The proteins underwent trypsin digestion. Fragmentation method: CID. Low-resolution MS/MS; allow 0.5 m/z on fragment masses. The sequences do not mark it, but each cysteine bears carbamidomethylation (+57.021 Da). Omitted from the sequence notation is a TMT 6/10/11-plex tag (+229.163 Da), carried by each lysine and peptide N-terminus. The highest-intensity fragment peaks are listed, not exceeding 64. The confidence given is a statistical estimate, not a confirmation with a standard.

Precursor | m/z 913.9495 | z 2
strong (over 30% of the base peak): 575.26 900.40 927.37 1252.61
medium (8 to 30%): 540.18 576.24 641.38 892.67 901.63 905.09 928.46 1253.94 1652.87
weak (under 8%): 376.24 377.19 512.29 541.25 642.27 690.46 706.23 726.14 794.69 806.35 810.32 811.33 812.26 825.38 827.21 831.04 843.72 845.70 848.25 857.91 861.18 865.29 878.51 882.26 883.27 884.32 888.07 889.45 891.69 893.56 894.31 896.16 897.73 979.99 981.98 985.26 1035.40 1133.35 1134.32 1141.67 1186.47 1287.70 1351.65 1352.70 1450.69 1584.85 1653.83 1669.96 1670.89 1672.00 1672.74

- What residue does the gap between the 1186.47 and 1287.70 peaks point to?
  The step is 101.23; threonine (T) has residue mass 101.05 and matches it.

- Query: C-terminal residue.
  Arginine, R.

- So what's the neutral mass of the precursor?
  Neutral mass: 1825.884 Da; formula: (m/z − 1.00728) × 2.

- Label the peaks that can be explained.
  377.19: b1; 512.29: a2; 540.18: b2; 541.25: b2 iso1; 575.26: y4; 576.24: y4 iso1; 641.38: b3; 642.27: b3 iso1; 690.46: y5; 812.26: b5; 900.40: y7; 905.09: p-H2O++; 927.37: b6; 928.46: b6 iso1; 1186.47: y10; 1252.61: b9; 1287.70: y11; 1351.65: b10; 1352.70: b10 iso1; 1450.69: y12; 1652.87: b12; 1653.83: b12 iso1

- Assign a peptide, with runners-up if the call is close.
  1) FYTGNDPLDVWDR [99%]